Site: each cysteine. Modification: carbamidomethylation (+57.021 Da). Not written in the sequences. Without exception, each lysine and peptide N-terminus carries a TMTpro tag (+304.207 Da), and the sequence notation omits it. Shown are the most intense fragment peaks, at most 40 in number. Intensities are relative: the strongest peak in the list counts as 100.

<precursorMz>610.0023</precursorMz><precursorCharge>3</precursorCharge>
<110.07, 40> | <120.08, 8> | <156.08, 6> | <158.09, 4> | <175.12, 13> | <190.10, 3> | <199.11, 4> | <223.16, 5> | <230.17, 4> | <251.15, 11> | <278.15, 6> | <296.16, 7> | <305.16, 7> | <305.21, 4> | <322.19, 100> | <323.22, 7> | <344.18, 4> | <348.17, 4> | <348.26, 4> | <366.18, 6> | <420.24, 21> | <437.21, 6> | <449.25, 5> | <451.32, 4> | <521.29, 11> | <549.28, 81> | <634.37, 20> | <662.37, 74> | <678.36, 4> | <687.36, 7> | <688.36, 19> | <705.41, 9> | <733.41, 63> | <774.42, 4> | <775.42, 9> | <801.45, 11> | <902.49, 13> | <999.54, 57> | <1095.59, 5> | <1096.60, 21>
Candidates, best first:
* DELAPPTLHLDFR, probability 99%
Precursor mass error: -0.0 ppm
Explained intensity: 75%
Bonds covered: 8 of 12
Species: Homo sapiens
Measured neutral mass: 1826.985 Da
Ions assigned:
immonium H	110.07
immonium F	120.08
y1-NH3	158.09
y1	175.12
int(PT)	199.11
int(LH-CO)	223.16
int(LH)	251.15
int(PPT-H2O)	278.15
int(PPT)	296.16
y2-NH3	305.16
cleaved tag	305.21
y2	322.19
y5++	344.18
int(HLD)	366.18
b1	420.24
y3	437.21
int(PTLH)	449.25
a2	521.29
b2	549.28
a3	634.37
b3	662.37
y5	687.36
a4	705.41
b4	733.41
y9	1095.59

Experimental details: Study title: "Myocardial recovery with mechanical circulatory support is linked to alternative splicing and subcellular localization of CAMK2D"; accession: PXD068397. Biological source: Homo sapiens. The peptides result from digestion with trypsin. Acquisition instrument: Q Exactive HF-X. Where isotope peaks gave a fragment's charge, it was converted to its singly charged m/z.